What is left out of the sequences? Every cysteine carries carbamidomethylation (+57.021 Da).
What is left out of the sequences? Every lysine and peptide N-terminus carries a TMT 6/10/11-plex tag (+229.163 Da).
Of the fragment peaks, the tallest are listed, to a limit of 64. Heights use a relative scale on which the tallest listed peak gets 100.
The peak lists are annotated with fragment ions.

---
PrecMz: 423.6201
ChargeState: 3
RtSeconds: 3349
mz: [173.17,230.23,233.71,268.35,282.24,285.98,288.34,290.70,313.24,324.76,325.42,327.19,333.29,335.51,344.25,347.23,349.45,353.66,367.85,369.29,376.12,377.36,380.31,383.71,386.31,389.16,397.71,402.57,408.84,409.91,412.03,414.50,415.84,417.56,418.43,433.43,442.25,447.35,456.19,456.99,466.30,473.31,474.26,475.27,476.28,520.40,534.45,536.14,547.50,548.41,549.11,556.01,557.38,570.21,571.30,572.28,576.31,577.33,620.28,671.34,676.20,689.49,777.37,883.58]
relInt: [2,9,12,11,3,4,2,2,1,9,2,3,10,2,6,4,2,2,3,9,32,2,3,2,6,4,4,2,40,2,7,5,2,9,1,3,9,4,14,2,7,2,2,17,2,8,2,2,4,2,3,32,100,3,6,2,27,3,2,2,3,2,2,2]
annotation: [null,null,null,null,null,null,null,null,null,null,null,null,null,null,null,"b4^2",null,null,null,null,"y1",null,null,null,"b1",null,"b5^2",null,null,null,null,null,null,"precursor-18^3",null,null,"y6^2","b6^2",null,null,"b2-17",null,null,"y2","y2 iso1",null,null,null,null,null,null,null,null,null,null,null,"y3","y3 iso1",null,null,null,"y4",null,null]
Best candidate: RPPITVK, confident, 99%
Mods: only the fixed ones; Molecular formula: C53[13C]8H107N13[15N]2O13; Mass error: +0.2 ppm; Observed mass: 1267.838 Da; Residues the ladder does not order: none

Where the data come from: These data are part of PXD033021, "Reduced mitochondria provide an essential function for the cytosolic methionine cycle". Sample from Paratrimastix pyriformis. The peptides result from digestion with trypsin. Tandem mass spectra were obtained on Orbitrap Fusion by means of CID fragmentation. Fragment masses are of low resolution, good to about 0.5 m/z.